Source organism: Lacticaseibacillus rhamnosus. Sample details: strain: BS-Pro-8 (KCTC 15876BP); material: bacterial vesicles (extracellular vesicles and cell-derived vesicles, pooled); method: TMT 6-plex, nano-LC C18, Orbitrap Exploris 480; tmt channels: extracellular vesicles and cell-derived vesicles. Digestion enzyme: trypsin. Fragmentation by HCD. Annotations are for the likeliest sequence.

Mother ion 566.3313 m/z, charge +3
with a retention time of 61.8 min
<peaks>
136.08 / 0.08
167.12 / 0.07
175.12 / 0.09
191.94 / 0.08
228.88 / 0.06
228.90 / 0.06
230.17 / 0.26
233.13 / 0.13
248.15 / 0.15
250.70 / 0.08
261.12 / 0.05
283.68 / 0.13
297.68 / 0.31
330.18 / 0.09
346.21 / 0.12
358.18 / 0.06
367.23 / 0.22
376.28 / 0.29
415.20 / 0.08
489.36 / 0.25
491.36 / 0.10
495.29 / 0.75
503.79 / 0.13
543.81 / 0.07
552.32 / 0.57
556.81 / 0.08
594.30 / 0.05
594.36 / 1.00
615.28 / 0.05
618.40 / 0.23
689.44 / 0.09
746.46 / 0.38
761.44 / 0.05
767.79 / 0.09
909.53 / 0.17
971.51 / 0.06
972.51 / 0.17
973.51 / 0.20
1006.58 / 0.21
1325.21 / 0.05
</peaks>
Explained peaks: 136.08 = immonium Y; 230.17 = intact tag; 233.13 = internal PY-CO; 248.15 = b_2^2; 261.12 = internal PY; 297.68 = b_3^2; 346.21 = b_4^2; 358.18 = internal PPY; 367.23 = b_1; 376.28 = y_1; 415.20 = internal PPYG; 489.36 = y_2; 495.29 = b_2; 503.79 = y_7^2; 543.81 = y_8-NH3^2; 552.32 = y_8^2; 594.36 = b_3; 615.28 = internal PPYGAE; 618.40 = y_3; 689.44 = y_4; 746.46 = y_5; 909.53 = y_6; 1006.58 = y_7
Putative peptide: [+229.1629]-HQVPPYGAEIK[+229.1629]
Conf.: 0.99
Elemental formula: C73[13C]8H127N17[15N]2O20
Monoisotopic mass: 1695.9714 Da
Cleavages seen: 10 of 10
Protein: Probable endonuclease 4 (nfo, A0AAP8LWR0)
Location: 268-278